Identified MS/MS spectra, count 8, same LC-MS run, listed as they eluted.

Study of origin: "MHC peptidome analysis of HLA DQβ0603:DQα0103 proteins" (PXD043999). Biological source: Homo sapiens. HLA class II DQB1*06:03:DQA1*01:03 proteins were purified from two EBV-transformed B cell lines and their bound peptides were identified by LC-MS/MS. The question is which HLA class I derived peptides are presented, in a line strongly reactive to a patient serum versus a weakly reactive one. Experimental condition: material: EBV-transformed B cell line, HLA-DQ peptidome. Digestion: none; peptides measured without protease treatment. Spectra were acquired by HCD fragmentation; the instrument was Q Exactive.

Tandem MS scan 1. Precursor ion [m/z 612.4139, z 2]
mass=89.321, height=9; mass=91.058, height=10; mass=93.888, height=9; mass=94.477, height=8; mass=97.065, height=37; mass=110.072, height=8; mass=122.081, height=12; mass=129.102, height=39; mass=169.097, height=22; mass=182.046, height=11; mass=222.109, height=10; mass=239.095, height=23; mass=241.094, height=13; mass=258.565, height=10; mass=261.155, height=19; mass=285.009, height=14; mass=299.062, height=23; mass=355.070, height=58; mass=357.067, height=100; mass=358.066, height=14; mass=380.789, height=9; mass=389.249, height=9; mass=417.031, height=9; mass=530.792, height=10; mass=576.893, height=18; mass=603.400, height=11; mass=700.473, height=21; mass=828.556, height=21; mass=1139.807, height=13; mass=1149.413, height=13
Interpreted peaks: 261.155 -> y3, 389.249 -> y4, 700.473 -> y7, 828.556 -> y8, 576.893 -> y11++, 169.097 -> b2, 129.102 -> y1-H2O, 603.400 -> p-H2O++
Leading candidate: APVKKLVVKGGK
ID confidence: confident, 99%
Other possibilities: none
Mods: none | Residues whose order the peaks leave open: V3-K4, L6-V8, G10-K12

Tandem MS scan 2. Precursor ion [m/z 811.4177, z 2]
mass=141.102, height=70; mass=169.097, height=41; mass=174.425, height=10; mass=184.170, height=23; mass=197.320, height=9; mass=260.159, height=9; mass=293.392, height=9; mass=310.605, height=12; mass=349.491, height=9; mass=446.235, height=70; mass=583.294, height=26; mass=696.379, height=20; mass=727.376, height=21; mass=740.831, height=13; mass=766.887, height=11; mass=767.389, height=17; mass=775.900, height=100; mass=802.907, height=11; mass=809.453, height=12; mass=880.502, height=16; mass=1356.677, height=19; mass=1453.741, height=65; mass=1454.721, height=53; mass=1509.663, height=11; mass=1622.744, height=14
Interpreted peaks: 446.235 -> y4, 583.294 -> y5, 696.379 -> y6, 809.453 -> y7, 880.502 -> y8, 1356.677 -> y13, 1453.741 -> y14, 727.376 -> y14++, 775.900 -> y15++, 169.097 -> b2, 766.887 -> y15-H2O++, 767.389 -> y15-NH3++, 141.102 -> a2, 802.907 -> p-NH3++
Leading candidate: APPSSNSTAILHPSSR
ID confidence: confident, 99%
Other possibilities: none
Mods: none | Residues whose order the peaks leave open: S4-T8, P13-R16

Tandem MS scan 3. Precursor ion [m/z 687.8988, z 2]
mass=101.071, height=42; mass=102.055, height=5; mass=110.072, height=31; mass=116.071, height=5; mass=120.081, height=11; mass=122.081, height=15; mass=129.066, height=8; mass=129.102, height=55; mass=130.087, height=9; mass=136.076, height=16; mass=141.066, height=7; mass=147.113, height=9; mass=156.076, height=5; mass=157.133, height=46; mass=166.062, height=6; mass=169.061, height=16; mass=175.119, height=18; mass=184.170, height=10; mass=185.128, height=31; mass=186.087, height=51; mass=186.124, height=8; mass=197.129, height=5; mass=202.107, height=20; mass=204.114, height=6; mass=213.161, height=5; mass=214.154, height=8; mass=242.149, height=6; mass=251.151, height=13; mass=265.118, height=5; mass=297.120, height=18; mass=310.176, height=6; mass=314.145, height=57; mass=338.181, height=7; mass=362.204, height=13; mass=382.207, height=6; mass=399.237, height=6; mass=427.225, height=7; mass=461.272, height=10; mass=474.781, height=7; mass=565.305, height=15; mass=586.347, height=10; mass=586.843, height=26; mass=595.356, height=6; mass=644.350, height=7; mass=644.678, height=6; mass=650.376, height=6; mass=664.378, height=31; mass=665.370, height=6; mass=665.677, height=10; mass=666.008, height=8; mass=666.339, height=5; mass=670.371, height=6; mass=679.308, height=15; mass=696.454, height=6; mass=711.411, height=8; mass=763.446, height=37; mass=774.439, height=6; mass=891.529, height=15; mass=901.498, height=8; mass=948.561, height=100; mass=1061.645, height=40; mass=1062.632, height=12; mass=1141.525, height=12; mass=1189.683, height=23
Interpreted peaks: 175.119 -> y1, 338.181 -> y2, 565.305 -> y4, 664.378 -> y5, 763.446 -> y6, 891.529 -> y7, 948.561 -> y8, 474.781 -> y8++, 1061.645 -> y9, 595.356 -> y10++, 186.087 -> b2, 314.145 -> b3, 427.225 -> b4, 711.411 -> b7, 586.843 -> y10-NH3++, 169.061 -> b2-NH3, 297.120 -> b3-NH3, 399.237 -> a4, 186.124 -> int(GK), 214.154 -> int(QI-CO), 242.149 -> int(QI), 101.071 -> immonium Q, 136.076 -> immonium Y
Leading candidate: GQQIGKVVQVYR
ID confidence: confident, 99%
Other possibilities: none
Mods: none | Residues whose order the peaks leave open: G1-Q2, Q9-V10

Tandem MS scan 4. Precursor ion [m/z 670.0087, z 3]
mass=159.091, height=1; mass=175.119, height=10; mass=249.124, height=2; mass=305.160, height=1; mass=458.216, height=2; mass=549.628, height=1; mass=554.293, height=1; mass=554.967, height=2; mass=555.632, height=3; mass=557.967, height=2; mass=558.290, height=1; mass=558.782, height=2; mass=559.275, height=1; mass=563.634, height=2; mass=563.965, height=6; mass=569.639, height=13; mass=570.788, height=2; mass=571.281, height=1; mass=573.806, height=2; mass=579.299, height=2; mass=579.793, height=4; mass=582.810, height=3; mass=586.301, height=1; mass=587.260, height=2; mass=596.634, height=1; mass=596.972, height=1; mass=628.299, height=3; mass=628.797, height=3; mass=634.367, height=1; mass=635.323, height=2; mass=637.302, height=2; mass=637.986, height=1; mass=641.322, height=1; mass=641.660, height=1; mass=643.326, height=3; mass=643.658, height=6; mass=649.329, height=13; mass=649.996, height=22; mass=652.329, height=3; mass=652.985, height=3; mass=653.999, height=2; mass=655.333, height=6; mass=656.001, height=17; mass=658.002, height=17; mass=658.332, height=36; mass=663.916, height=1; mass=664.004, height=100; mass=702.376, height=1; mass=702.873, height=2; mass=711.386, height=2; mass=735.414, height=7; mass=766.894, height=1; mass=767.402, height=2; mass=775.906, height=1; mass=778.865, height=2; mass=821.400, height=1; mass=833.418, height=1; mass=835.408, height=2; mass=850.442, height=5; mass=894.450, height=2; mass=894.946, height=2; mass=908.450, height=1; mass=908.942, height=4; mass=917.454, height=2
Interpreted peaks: 175.119 -> y1, 634.367 -> y5, 735.414 -> y6, 850.442 -> y7, 582.810 -> y10++, 711.386 -> y12++, 775.906 -> y13++, 569.639 -> y14+++, 458.216 -> b3, 587.260 -> b4, 579.793 -> b9++, 637.302 -> b10++, 917.454 -> b15++, 305.160 -> y2-NH3, 833.418 -> y7-NH3, 573.806 -> y10-H2O++, 702.376 -> y12-H2O++, 702.873 -> y12-NH3++, 766.894 -> y13-H2O++, 570.788 -> b9-H2O++, 571.281 -> b9-NH3++, 628.299 -> b10-H2O++, 628.797 -> b10-NH3++, 778.865 -> b13-NH3++, 835.408 -> b14-NH3++, 908.450 -> b15-H2O++, 908.942 -> b15-NH3++, 664.004 -> p-H2O+++, 159.091 -> immonium W, 767.402 -> y13-H2O++ M+1
Leading candidate: WDRETRSARDTAQIFR
ID confidence: fairly confident, 90%
Other possibilities: none
Mods: none | Residues whose order the peaks leave open: W1-D2, T5-R6, S7-R9, A12-F15

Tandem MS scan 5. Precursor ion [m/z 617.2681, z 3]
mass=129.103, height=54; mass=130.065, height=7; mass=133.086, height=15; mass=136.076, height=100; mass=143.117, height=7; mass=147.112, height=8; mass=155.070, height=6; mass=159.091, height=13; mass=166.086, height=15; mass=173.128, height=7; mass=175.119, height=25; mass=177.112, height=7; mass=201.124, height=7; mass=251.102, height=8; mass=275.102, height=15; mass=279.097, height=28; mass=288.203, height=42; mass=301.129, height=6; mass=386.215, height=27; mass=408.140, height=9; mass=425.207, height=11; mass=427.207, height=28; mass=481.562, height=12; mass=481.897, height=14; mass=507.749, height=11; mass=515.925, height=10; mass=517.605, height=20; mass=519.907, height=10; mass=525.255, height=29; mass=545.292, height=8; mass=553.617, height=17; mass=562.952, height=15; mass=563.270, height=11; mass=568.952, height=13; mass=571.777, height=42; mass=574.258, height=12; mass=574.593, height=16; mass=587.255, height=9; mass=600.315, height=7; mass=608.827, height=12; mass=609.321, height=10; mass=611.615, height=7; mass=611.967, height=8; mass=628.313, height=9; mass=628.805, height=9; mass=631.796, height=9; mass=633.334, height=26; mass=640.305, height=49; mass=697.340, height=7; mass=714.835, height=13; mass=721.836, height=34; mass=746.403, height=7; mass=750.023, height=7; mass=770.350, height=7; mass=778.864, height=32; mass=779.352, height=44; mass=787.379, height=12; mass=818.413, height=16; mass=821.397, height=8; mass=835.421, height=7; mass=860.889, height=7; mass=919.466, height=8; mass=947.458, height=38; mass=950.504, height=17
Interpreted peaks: 175.119 -> y1, 386.215 -> y4, 507.749 -> y9++, 571.777 -> y10++, 640.305 -> y11++, 721.836 -> y12++, 481.562 -> y12+++, 779.352 -> y13++, 860.889 -> y14++, 574.258 -> y14+++, 408.140 -> b3, 697.340 -> y7-NH3, 631.796 -> y11-NH3++, 770.350 -> y13-H2O++, 275.102 -> b2-H2O, 136.076 -> immonium Y, 159.091 -> immonium W, 481.897 -> y12+++ M+1, 574.593 -> y14+++ M+1
Leading candidate: [+42.0106]-SYDYHQNWGRDGGPR
ID confidence: fairly confident, 90%
Other possibilities: none
Mods: acetylation on the N-terminus | Residues whose order the peaks leave open: N7-D11, G12-P14

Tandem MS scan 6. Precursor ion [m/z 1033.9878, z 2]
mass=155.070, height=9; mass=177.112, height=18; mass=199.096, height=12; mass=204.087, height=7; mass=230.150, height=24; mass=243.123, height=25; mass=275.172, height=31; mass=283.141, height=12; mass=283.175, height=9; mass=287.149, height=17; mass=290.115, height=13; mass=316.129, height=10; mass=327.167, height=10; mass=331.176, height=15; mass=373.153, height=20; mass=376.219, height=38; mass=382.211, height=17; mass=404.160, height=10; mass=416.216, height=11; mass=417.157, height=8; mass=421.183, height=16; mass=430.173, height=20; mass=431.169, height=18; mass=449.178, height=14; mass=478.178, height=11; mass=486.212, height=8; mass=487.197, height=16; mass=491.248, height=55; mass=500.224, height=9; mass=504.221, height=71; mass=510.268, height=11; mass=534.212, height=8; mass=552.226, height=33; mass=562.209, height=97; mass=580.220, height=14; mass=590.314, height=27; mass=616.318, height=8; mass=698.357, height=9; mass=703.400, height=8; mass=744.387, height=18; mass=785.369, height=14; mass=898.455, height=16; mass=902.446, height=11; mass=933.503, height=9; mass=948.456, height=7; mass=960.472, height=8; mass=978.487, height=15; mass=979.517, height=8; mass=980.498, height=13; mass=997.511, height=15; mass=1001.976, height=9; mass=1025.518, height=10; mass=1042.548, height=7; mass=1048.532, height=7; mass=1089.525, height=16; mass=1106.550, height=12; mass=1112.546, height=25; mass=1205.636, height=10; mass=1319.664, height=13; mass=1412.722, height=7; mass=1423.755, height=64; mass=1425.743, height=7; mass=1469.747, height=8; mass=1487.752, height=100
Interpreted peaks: 275.172 -> y3, 376.219 -> y4, 491.248 -> y5, 590.314 -> y6, 703.400 -> y7, 978.487 -> y9, 1106.550 -> y10, 1319.664 -> y12, 1487.752 -> y14, 744.387 -> y14++, 449.178 -> b6, 580.220 -> b7, 960.472 -> y9-H2O, 1042.548 -> y10-CH4SO, 1089.525 -> y10-NH3, 1423.755 -> y14-CH4SO, 1469.747 -> y14-H2O, 431.169 -> b6-H2O, 562.209 -> b7-H2O, 421.183 -> a6, 552.226 -> a7, 230.150 -> int(TK), 283.141 -> int(PAN), 382.211 -> int(PANV), 404.160 -> int(QM[+15.9949]Q), 416.216 -> int(DTKA), 510.268 -> int(PANVQ)
Leading candidate: GGYGGGMPANVQM[+15.9949]QLVDTKAG
ID confidence: confident, 99%
Other possibilities: none
Mods: oxidation on M13 | Residues whose order the peaks leave open: G1-G6, P8-A9, N10-V11, M13-Q14, K19-G21

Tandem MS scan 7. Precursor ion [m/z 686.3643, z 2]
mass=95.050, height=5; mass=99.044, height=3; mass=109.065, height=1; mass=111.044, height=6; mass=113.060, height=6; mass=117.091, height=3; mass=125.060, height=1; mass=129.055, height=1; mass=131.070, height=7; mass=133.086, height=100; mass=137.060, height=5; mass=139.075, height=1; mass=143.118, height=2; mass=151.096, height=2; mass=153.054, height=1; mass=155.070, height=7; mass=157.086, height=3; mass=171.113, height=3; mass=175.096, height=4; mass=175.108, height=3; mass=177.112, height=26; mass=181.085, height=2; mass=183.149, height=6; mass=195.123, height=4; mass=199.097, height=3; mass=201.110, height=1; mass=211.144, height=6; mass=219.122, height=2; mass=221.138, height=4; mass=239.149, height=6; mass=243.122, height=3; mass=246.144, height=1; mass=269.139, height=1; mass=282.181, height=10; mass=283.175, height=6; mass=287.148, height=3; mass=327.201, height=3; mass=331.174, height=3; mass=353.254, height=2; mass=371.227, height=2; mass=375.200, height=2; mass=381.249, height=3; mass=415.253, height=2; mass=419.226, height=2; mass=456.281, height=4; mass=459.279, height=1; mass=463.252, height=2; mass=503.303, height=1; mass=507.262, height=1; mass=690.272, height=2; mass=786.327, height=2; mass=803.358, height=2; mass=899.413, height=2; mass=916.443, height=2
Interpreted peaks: 175.108 -> y2, 246.144 -> y3, 456.281 -> y5, 690.272 -> b6, 803.358 -> b7, 916.443 -> b8, 786.327 -> b7-NH3, 899.413 -> b8-NH3
Leading candidate: LDENSMLIPIAVG
ID confidence: fairly confident, 90%
Other possibilities: none
Mods: none | Residues whose order the peaks leave open: L1-M6, P9-I10, V12-G13

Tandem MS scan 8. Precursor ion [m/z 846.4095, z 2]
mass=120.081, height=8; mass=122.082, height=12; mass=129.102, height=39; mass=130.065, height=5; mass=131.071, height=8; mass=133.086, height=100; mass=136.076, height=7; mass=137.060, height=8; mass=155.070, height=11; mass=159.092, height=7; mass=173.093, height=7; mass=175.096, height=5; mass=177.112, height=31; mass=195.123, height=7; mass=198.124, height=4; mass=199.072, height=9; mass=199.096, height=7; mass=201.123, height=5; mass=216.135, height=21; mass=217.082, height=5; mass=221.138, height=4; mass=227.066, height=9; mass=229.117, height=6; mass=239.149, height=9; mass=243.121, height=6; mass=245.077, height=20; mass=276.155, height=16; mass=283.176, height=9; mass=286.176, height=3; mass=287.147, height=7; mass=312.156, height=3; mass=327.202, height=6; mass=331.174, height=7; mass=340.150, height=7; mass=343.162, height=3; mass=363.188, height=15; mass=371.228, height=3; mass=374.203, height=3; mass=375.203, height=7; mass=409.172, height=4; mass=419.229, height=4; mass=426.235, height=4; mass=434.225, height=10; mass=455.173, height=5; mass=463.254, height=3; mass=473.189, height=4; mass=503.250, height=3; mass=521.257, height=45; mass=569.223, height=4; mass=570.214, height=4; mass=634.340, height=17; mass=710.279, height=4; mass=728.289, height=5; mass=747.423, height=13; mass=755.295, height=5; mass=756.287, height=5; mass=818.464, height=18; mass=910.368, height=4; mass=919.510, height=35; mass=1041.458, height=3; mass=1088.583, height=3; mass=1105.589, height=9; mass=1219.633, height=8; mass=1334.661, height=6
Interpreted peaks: 276.155 -> y2, 363.188 -> y3, 434.225 -> y4, 521.257 -> y5, 634.340 -> y6, 747.423 -> y7, 818.464 -> y8, 919.510 -> y9, 1105.589 -> y10, 1219.633 -> y11, 1334.661 -> y12, 245.077 -> b2, 473.189 -> b4, 503.250 -> y5-H2O, 227.066 -> b2-H2O, 340.150 -> b3-H2O, 455.173 -> b4-H2O, 569.223 -> b5-H2O, 755.295 -> b6-H2O, 756.287 -> b6-NH3, 1041.458 -> b9-NH3, 217.082 -> a2, 173.093 -> int(TA), 198.124 -> int(SK-H2O), 201.123 -> int(IS), 216.135 -> int(SK), 229.117 -> int(DL), 286.176 -> int(TAL), 343.162 -> int(LDN), 374.203 -> int(SASK), 159.092 -> immonium W
Leading candidate: EDLDNWTALISASKE
ID confidence: confident, 99%
Other possibilities: none
Mods: none | Residues whose order the peaks leave open: E1-D2, K14-E15